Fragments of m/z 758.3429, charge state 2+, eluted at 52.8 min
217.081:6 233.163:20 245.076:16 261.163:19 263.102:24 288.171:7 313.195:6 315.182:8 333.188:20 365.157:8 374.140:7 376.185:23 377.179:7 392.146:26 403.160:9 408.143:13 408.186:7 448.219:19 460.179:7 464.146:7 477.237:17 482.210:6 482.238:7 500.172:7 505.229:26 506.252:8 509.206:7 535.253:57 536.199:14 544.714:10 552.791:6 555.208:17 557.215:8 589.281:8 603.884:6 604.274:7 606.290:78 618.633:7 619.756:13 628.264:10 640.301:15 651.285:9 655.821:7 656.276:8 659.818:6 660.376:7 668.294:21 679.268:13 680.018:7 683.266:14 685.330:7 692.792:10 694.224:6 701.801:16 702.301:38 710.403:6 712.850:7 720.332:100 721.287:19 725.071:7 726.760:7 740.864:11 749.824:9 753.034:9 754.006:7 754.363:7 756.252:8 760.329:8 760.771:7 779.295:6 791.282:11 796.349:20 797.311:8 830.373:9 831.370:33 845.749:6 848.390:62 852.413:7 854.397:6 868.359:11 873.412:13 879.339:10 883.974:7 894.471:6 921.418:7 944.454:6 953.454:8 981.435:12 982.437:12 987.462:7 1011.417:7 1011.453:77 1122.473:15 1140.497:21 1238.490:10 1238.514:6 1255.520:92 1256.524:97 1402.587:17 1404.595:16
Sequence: unidentified

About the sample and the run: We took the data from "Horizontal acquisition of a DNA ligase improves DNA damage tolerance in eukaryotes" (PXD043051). Biological source: Adineta vaga. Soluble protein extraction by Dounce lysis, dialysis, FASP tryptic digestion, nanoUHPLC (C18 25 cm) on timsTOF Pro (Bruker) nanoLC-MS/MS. Conditions of this sample: material: whole animal soluble protein extract. Digested with trypsin. Acquired on timsTOF Pro.